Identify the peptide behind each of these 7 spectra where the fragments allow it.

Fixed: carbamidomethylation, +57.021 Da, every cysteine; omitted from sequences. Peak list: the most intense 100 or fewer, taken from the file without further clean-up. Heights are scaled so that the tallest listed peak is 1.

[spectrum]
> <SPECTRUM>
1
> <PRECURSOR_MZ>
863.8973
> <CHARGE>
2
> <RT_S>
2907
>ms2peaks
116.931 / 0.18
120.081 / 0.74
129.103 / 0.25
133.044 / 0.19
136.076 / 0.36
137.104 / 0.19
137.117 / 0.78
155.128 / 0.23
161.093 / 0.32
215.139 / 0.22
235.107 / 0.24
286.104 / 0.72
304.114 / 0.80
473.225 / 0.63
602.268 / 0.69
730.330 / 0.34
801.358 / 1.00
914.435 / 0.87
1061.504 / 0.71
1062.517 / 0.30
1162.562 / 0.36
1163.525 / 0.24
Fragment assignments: 801.358 = y7 | 914.435 = y8 | 304.114 = b3 | 137.117 = y1-H2O | 120.081 = imm(F) | 286.104 = b3-H2O | 1061.504 = y9 | 602.268 = y5 | 473.225 = y4 | 1162.562 = y10 | 730.330 = y6 | 161.093 = a2 | 155.128 = y1 | 133.044 = imm(C(cam))
Best match: TSDFNTFLAQEGCTK[+8.0142] [99%]
Mods: a heavy SILAC label on K15
Precursor neutral mass: 1725.780 Da
Order taken from the database: T1-D3, F4-N5, G12-T14

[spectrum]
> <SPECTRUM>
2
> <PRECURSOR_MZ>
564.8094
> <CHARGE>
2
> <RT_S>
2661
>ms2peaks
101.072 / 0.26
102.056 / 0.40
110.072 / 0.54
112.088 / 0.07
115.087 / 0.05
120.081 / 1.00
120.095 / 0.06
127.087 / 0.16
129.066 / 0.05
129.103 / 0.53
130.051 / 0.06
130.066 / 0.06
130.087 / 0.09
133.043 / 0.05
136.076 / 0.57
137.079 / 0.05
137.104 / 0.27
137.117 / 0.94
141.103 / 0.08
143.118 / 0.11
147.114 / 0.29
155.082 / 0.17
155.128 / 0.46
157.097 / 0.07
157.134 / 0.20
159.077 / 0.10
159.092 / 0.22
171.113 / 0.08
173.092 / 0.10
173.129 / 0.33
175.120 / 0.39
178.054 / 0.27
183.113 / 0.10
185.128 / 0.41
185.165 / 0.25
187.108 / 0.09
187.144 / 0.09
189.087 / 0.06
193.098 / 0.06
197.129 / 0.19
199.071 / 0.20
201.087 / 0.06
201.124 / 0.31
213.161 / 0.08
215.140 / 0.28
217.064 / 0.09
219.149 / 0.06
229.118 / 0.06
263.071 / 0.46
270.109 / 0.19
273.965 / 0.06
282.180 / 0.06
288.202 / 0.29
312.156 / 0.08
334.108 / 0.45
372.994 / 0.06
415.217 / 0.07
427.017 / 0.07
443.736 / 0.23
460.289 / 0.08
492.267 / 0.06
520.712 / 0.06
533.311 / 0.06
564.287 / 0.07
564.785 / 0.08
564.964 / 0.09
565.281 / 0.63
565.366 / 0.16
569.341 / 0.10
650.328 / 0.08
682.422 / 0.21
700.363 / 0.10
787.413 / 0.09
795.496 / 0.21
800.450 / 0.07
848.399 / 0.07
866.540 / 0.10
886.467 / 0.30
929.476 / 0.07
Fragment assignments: 137.117 = y1-H2O | 263.071 = b2 | 155.128 = y1 | 334.108 = b3 | 102.056 = imm(E) | 682.422 = y6 | 199.071 = b2-CH4SO | 270.109 = b3-CH4SO | 569.341 = y5 | 866.540 = y8
Best match: M[+15.9949]DAILTEAIK[+8.0142] [60%]
Precursor neutral mass: 1127.604 Da

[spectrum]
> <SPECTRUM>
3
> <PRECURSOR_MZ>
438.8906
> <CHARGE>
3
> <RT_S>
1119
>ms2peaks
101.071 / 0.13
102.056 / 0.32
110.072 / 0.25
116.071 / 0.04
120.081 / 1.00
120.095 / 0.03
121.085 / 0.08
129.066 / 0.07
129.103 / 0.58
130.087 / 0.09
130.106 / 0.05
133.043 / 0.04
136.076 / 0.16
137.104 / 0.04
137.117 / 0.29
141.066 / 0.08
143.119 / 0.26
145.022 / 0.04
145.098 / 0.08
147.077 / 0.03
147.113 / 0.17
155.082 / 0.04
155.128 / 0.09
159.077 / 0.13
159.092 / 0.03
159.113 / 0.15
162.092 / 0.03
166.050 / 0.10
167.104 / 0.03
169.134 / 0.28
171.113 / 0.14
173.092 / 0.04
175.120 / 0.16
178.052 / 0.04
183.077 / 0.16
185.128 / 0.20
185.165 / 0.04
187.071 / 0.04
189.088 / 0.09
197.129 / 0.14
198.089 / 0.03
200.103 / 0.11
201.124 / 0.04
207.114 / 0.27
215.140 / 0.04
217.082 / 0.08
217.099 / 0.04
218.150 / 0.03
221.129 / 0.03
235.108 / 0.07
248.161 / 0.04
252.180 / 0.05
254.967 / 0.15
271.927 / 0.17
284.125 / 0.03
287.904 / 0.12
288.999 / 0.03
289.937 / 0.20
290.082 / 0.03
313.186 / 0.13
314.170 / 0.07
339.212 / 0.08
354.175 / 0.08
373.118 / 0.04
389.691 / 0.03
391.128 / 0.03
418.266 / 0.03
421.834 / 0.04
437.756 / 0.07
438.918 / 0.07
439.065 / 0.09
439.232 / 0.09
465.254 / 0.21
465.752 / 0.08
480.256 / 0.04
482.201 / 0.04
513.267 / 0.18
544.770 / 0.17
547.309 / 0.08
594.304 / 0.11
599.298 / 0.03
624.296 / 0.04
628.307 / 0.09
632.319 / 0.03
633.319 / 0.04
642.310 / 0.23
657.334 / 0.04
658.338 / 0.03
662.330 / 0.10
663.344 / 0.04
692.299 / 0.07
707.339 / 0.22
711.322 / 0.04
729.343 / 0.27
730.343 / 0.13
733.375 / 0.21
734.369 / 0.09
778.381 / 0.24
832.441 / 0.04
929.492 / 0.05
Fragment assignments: 102.056 = imm(E) | 137.117 = y1-H2O | 110.072 = imm(H) | 465.254 = y9^2 | 733.375 = y7 | 183.077 = b2-NH3 | 101.071 = imm(Q) | 200.103 = b2 | 662.330 = y6 | 155.128 = y1 | 339.212 = y3 | 465.752 = y9^2 M+1 | 252.180 = y2 | 929.492 = y9 | 832.441 = y8
Best match: AQGEPVAGHESPK[+8.0142] [90%]
Mods: a heavy SILAC label on K13
Precursor neutral mass: 1313.650 Da
Order taken from the database: A1-Q2, G3-E4, G8-E10

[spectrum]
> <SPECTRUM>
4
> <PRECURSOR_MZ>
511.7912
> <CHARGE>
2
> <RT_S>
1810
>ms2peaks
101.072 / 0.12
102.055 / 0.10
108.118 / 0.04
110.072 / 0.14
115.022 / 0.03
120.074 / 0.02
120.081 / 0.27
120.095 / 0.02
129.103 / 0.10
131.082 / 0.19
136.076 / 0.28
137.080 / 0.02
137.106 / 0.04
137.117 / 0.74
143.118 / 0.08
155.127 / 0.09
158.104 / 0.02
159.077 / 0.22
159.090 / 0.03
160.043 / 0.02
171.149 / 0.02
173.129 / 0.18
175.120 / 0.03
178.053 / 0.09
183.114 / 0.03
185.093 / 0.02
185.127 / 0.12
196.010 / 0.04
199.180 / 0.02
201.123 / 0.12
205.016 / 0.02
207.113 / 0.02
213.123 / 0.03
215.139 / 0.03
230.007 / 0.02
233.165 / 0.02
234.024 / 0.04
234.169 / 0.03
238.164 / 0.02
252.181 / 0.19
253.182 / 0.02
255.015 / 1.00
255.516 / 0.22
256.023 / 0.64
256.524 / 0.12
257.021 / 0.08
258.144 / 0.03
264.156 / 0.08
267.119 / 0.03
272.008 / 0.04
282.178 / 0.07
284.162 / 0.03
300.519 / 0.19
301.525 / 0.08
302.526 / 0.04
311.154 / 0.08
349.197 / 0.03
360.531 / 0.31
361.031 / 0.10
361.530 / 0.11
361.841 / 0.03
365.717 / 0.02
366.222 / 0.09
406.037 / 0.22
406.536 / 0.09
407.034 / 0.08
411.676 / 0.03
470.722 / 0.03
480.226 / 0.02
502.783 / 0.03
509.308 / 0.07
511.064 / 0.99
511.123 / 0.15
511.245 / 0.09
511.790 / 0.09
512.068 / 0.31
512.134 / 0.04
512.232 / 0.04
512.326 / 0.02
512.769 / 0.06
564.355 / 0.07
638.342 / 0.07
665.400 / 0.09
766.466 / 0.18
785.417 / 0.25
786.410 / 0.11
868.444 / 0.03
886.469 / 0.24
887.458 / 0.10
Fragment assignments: 120.081 = imm(F) | 785.417 = y6 | 886.469 = y7 | 185.127 = y1 | 102.055 = imm(E) | 511.790 = p^2 | 509.308 = y4 | 282.178 = y2 | 638.342 = y5 | 868.444 = y7-H2O | 502.783 = p-H2O^2 | 238.164 = b2
Best match: K[+8.0142]TFEINPR[+10.0083] [85%]
Mods: a heavy SILAC label on K1 and a heavy SILAC label on R8
Precursor neutral mass: 1021.568 Da
Order taken from the database: I5-N6

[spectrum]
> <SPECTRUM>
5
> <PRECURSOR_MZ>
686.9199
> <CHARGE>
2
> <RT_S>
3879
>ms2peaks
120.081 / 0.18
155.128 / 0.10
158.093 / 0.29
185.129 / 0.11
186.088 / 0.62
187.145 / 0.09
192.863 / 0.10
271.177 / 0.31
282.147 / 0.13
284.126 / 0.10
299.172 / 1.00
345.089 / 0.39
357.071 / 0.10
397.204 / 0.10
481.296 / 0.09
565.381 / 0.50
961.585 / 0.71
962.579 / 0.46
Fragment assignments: 299.172 = b3 | 961.585 = y9 | 186.088 = b2 | 565.381 = y5 | 271.177 = a3 | 158.093 = a2 | 282.147 = b3-NH3 | 185.129 = int AL | 155.128 = y1 | 284.126 = int PEG | 481.296 = y9^2
Best match: NALLPEGIPSLLK[+8.0142] [90%]
Mods: a heavy SILAC label on K13
Precursor neutral mass: 1371.825 Da
Order taken from the database: N1-A2, P5-I8, P9-L12

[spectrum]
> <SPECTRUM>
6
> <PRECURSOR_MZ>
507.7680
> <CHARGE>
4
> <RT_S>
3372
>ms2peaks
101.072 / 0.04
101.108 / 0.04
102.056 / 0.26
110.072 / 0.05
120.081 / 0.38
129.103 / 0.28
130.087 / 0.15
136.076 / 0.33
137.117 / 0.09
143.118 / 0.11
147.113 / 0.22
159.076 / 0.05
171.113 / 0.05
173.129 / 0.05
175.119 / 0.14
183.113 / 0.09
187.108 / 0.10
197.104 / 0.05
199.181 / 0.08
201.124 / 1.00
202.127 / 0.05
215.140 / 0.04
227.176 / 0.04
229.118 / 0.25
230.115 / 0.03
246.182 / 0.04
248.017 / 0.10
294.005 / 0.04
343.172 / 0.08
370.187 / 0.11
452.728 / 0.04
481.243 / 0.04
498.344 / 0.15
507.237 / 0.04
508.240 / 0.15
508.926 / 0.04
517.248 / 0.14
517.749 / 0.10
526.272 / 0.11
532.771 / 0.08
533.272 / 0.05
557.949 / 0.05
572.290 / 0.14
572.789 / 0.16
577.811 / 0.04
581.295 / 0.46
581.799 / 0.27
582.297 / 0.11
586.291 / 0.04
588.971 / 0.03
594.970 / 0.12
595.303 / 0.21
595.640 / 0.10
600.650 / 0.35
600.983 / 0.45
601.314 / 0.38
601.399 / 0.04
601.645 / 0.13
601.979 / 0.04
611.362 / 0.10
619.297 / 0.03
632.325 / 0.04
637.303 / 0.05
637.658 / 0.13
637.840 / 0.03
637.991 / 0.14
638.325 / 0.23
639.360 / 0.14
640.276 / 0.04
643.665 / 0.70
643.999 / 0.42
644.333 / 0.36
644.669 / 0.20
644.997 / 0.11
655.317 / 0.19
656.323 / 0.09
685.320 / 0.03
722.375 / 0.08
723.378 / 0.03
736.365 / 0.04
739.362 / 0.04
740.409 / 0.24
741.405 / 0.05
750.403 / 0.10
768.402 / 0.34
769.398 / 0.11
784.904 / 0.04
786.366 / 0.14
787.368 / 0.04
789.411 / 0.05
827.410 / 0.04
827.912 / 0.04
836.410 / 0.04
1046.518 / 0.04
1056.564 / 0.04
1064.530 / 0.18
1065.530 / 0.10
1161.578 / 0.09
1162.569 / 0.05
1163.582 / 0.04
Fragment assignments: 201.124 = a2 | 643.665 = y18^3 | 581.295 = y10^2 | 600.983 = y17^3 M+1 | 643.999 = y18^3 M+1 | 601.314 = y17^3 M+2 | 644.333 = y18^3 M+2 | 600.650 = y17^3 | 129.103 = y1-H2O | 581.799 = y10^2 M+1 | 102.056 = imm(E) | 229.118 = b2 | 147.113 = y1 | 644.669 = y18^3 M+3 | 1064.530 = y9 | 572.789 = y10-NH3^2 | 130.087 = y1-NH3 | 572.290 = y10-H2O^2 | 601.645 = y17^3 M+3 | 582.297 = y10^2 M+2 | 370.187 = y6^2 | 1065.530 = y9 M+1 | 1161.578 = y10 | 343.172 = int EGR | 532.771 = y9^2 | 533.272 = y9^2 M+1 | 202.127 = a2 M+1 | 1046.518 = y9-H2O | 736.365 = b8-H2O | 101.072 = imm(Q) | 101.108 = imm(K) | 784.904 = y15-H2O^2 | 739.362 = y6 | 637.840 = y11^2
Best match: VEGRPGASLPPLDLQALEK + a calcium ion in place of two protons (+37.947 Da) (site open) [40%]
Precursor neutral mass: 2027.043 Da

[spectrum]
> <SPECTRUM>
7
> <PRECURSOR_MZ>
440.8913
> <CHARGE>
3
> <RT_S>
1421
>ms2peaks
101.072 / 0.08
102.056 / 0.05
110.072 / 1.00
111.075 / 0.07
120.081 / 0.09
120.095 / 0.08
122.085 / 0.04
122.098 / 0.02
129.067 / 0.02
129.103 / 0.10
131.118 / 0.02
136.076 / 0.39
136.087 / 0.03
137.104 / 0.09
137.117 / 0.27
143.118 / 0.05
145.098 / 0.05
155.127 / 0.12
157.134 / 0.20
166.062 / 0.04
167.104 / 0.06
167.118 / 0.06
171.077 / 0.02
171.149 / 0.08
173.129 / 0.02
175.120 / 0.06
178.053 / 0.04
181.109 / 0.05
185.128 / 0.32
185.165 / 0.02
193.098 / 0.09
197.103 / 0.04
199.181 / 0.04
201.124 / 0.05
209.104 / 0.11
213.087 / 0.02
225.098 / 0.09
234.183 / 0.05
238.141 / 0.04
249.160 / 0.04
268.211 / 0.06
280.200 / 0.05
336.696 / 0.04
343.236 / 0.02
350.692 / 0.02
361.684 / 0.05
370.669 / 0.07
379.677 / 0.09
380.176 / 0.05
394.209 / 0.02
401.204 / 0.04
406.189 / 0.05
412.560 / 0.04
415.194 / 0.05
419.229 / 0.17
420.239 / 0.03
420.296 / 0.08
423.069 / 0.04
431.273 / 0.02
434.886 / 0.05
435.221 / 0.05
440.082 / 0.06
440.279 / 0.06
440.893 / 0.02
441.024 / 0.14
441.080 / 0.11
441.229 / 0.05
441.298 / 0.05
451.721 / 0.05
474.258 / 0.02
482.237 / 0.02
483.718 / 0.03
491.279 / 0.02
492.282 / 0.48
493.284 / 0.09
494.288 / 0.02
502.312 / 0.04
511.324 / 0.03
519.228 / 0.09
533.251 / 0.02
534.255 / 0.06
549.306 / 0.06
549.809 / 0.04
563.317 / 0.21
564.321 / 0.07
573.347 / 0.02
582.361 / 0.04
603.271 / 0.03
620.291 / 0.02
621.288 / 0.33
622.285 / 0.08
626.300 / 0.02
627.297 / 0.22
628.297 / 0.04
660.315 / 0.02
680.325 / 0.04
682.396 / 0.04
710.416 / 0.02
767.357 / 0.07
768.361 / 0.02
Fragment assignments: 110.072 = imm(H) | 492.282 = b4 | 136.076 = imm(Y) | 621.288 = y5 | 185.128 = y1 | 563.317 = b5 | 419.229 = y3 | 209.104 = int AH | 493.284 = b4 M+1 | 225.098 = int HS | 379.677 = y6^2 | 370.669 = y6-H2O^2 | 111.075 = imm(H) M+1 | 564.321 = b5 M+1 | 534.255 = y4 | 167.118 = y1-H2O | 415.194 = y7^2 | 406.189 = y7-H2O^2 | 435.221 = p-NH3^3 | 280.200 = b2 | 380.176 = y6^2 M+1 | 434.886 = p-H2O^3 | 181.109 = int AH-CO | 451.721 = b8^2 | 197.103 = int HS-CO | 603.271 = y5-H2O | 350.692 = b6^2 | 394.209 = b7^2 | 494.288 = b4 M+2 | 440.893 = p^3 | 533.251 = b9^2 | 213.087 = int PD
Best match: R[+10.0083]LPDAHSDYAR[+10.0083] [99%]
Mods: a heavy SILAC label on R1 and a heavy SILAC label on R11
Precursor neutral mass: 1319.652 Da
Order taken from the database: R1-L2, P3-D4

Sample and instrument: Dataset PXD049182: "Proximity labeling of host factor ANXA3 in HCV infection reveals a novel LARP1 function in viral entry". SILAC-labeled Huh7.5 cells, biotin labeling, streptavidin pull-down of mixed light/heavy lysates, SDS-PAGE and in-gel trypsin digestion; nanoAcquity C18 60 min gradient, Q Exactive DDA top15 HCD. Sample details: organism: Homo sapiens; hepatitis C virus; strain: Huh7.5; material: cell lysate streptavidin pull-down; extract: biotinylated proteins, streptavidin enrichment, in-gel trypsin digest. Proteins were digested with trypsin. Recorded with HCD fragmentation (instrument: Q Exactive).